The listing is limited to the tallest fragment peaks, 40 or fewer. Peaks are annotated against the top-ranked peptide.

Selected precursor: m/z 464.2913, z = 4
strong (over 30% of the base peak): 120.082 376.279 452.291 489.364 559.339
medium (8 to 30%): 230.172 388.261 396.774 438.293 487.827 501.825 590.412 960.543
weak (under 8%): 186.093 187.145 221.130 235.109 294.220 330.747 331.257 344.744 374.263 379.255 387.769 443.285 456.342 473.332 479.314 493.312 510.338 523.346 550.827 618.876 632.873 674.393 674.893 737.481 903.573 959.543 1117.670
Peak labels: y1 376.28 | y2 489.36 | y3 590.41 | y4 737.48 | b1++ 294.22 | b2++ 344.74 | b3++ 388.26 | b4 903.57 | b4++ 452.29 | b5++ 501.83 | b6 1117.67 | b6++ 559.34 | b7++ 632.87 | b3-H2O++ 379.26 | b4-H2O++ 443.29 | b5-NH3++ 493.31 | b6-NH3++ 550.83 | b8-H2O++ 674.39 | immonium F 120.08 | tag ion 230.17 | b8-H2O++ isotope 674.89
Ranking: {"(+229.16)-K(+229.16)TSQVDFTLK(+229.16)": "99%"}
Molecular formula: C76[13C]12H147N16[15N]3O23 | Calculated mass: 1853.1231 Da | Precursor error: +7.0 ppm | Source protein: Putative cell wall binding repeat 2-containing protein (Dhaf_4483, B8FWI6) | Position in protein: 612-621 | Observed mass: 1853.136 Da | Peptide ends: one end was not made by the enzyme

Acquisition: The sample was prepared from Desulfitobacterium hafniense DCB-2. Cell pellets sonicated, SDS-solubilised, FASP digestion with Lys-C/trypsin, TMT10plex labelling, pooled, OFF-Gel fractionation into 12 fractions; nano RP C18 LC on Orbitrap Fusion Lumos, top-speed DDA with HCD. Experimental condition: strain: DCB-2; material: cells; extract: OFF-Gel peptide fraction; fraction: 11. Cleavage enzyme: trypsin. MS/MS on Orbitrap Fusion Lumos, fragmentation by HCD.